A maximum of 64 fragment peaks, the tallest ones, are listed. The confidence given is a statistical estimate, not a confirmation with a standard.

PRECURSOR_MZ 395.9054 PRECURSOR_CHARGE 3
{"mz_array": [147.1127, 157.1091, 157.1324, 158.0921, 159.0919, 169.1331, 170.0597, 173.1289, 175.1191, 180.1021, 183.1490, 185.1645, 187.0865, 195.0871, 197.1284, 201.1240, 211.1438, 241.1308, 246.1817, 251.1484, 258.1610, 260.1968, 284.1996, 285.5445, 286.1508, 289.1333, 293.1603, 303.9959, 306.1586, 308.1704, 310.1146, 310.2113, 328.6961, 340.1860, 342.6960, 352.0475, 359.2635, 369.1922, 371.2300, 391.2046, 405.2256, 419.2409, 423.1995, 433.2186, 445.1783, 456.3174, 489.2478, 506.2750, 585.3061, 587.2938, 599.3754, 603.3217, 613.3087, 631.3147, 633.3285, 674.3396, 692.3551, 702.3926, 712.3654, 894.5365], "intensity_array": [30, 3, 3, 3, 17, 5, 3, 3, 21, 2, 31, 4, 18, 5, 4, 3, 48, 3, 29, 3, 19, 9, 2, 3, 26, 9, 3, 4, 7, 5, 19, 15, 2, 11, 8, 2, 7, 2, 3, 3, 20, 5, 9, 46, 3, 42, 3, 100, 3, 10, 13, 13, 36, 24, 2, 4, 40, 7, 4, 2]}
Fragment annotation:
y1+ +K: 147.1127
y2+ +V: 246.1817
y3+ +L: 359.2635
y4+ +P: 456.3174
b2+ +RE: 286.1508
b3+ +F: 433.2186
b5+ +PT: 631.3147
b5-H2O+: 613.3087
a3+: 405.2256
a5+: 603.3217
internal VPL: 310.2113
Proposed peptides:
#1 REFPTVPLVK [99%]
Modified residues: none; Error: +2.2 ppm; From protein: UTP--glucose-1-phosphate uridylyltransferase (UGP2, Q16851); Residues: 422-431; Residues whose order the peaks leave open: R1-E2, P4-T5

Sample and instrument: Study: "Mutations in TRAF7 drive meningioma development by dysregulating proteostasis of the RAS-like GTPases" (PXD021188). The sample material stems from Homo sapiens. The study asks how loss of the E3 ubiquitin ligase TRAF7, mutated in meningioma, rewires the proteome of primary meningeal cells. These shotgun proteome runs likely compare TRAF7 knockdown (shTRAF7) with GFP control knockdown (shGFP), in triplicate. Recorded for this sample: material: primary meningeal cells; extract: tryptic digest, total proteome. Protein cleavage by trypsin. The instrument was Q Exactive HF.